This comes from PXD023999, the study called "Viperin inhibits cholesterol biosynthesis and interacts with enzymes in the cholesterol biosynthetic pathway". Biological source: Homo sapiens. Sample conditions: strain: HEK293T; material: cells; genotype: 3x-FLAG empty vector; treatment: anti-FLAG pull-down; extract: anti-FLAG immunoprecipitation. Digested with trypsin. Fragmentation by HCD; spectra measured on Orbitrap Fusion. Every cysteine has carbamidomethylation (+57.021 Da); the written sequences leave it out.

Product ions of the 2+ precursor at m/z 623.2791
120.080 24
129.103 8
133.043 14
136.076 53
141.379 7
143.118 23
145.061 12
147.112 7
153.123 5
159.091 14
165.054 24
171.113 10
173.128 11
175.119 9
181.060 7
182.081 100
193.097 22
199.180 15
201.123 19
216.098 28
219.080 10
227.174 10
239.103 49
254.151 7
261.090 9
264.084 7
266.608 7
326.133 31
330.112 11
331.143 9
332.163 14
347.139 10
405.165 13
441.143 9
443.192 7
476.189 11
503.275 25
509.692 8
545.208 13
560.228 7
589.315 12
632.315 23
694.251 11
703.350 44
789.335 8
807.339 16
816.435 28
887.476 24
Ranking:
* SQMESMLISGY (prob. 99%)
Theoretical neutral mass: 1244.5417 Da
Matched intensity: 52%
Bonds covered: 8 of 10
Protein: T-complex protein 1 subunit alpha (TCP1, P17987)
Position in protein: 204-214
Peptide ends: one end was not made by the enzyme
Stretches of unproven order: S1-Q2, S5-M6
Annotation: 136.076 = imm(Y), 145.061 = internal SG, 173.128 = internal IS-CO, 182.081 = y1, 199.180 = internal LI-CO, 201.123 = internal IS, 216.098 = b2, 219.080 = internal SM, 227.174 = internal LI, 239.103 = y2, 261.090 = internal ME, 326.133 = y3, 330.112 = b3-NH3, 332.163 = internal SML, 347.139 = b3, 476.189 = b4, 545.208 = b5-H2O, 694.251 = b6, 789.335 = b7-H2O, 807.339 = b7